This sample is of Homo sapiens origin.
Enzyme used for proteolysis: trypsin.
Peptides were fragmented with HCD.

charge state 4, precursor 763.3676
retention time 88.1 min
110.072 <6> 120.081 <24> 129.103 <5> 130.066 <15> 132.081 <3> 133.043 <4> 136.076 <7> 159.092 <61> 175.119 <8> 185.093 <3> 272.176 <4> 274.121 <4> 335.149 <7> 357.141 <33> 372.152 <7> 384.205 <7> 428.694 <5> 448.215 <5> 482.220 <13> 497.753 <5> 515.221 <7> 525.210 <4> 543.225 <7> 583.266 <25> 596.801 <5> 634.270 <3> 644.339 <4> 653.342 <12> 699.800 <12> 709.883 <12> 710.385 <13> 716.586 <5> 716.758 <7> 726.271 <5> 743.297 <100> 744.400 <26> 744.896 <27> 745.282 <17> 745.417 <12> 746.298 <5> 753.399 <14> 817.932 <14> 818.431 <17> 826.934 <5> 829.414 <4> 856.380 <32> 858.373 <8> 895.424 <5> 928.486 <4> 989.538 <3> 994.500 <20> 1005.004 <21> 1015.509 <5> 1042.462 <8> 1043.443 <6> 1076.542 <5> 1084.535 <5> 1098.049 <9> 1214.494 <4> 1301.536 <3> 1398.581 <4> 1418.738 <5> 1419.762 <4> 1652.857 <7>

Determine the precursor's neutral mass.
It is 3049.441 Da, since (m/z − 1.00728) × 4 gives that value.

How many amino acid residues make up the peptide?
Number of residues: 25.

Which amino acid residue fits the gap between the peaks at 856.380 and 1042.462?
gap=186.082; residue=tryptophan (W); residue mass=186.079

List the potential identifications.
1. VFHLTC[+57.0215]HVPTLLSFPSGDWIC[+57.0215]TFC[+57.0215]R: 0.99

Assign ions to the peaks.
743.297	y5
159.092	immonium W
357.141	int(PSGD)
856.380	y6
744.896	b13-H2O++ isotope
744.400	b13-H2O++
583.266	y4
120.081	immonium F
1005.004	b18++
994.500	b8
818.431	b14-H2O++ isotope
817.932	b14-H2O++
753.399	b13++
482.220	y3
710.385	b12++ isotope
699.800	y11++
709.883	b12++
653.342	b11++
1098.049	b19++
1042.462	y7
175.119	y1
384.205	b3
335.149	y2
372.152	y5++
1652.857	b14
110.072	immonium H
596.801	b10++
826.934	b14++
726.271	y5-NH3
428.694	y6++
895.424	b7
497.753	b8++
448.215	b7++
1398.581	y11
133.043	immonium C(cam)
644.339	b11-H2O++
1214.494	y9
274.121	int(IC[+57.0215])
1301.536	y10
185.093	int(PS)